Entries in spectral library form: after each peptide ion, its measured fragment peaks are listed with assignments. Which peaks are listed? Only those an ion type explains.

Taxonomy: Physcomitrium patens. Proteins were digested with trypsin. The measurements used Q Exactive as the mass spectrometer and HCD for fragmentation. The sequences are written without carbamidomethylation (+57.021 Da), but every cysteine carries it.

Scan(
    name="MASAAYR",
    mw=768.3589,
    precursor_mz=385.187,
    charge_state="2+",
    peak_list={104.053: (999, "M immonium"), 136.076: (101, "Y immonium"), 158.093: (135, "y1-NH3"), 175.090: (665, "a2"), 175.119: (897, "y1"), 203.085: (276, "b2"), 230.115: (75, "int(ASA)"), 338.182: (94, "y2"), 409.218: (115, "y3"), 480.257: (198, "y4"), 567.289: (980, "y5"), 638.326: (632, "y6")}
)
Estimated probability: 99%

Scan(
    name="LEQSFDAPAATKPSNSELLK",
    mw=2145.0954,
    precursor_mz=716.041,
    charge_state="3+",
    peak_list={101.071: (384, "Q immonium"), 102.055: (122, "E immonium"), 120.081: (240, "F immonium"), 129.102: (363, "y1-H2O"), 147.113: (210, "y1"), 215.139: (999, "a2"), 240.098: (174, "int(EQ-H2O)"), 240.133: (155, "int(APA)"), 243.134: (703, "b2"), 258.109: (90, "int(EQ)"), 260.196: (234, "y2"), 350.135: (175, "int(SFD)"), 371.192: (118, "b3"), 373.282: (99, "y3"), 421.169: (105, "int(SFDA)"), 469.274: (92, "int(PAATK)"), 678.381: (564, "y13++"), 678.879: (566, "y13++ M+1"), 713.901: (560, "y14++"), 771.417: (409, "y15++"), 844.940: (404, "y16++"), 887.483: (722, "y8"), 888.471: (803, "y17++"), 943.975: (306, "b18++"), 952.490: (249, "y18++"), 1015.585: (106, "y9"), 1116.629: (112, "y10"), 1187.659: (102, "y11"), 1355.740: (315, "y13")}
)
Estimated probability: 99%

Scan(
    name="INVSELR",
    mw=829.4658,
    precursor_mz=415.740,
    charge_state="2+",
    peak_list={102.055: (180, "E immonium"), 158.093: (160, "y1-NH3"), 175.119: (786, "y1"), 211.108: (294, "b2-NH3"), 228.135: (879, "b2"), 288.202: (496, "y2"), 504.279: (857, "y4"), 603.348: (999, "y5"), 700.358: (345, "y6-NH3"), 717.387: (760, "y6")}
)
Estimated probability: 95%

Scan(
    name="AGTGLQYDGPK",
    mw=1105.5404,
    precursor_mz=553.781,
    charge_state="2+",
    peak_list={101.071: (242, "a2"), 129.066: (290, "b2"), 129.102: (312, "y1-H2O"), 131.082: (276, "int(GT-CO)"), 136.075: (165, "Y immonium"), 141.066: (217, "int(GT-H2O)"), 143.118: (201, "int(GL-CO)"), 159.076: (251, "int(GT)"), 171.112: (214, "int(GL)"), 212.101: (160, "b3-H2O"), 226.156: (159, "y2-H2O"), 230.115: (189, "b3"), 244.166: (196, "y2"), 269.124: (253, "b4-H2O"), 301.187: (999, "y3"), 416.214: (265, "y4"), 480.745: (225, "y9-H2O++"), 481.239: (193, "y9-NH3++"), 509.253: (542, "y10-H2O++"), 579.280: (682, "y5"), 690.310: (313, "y6-NH3"), 707.336: (678, "y6"), 820.421: (290, "y7"), 877.449: (682, "y8")}
)
Estimated probability: 99%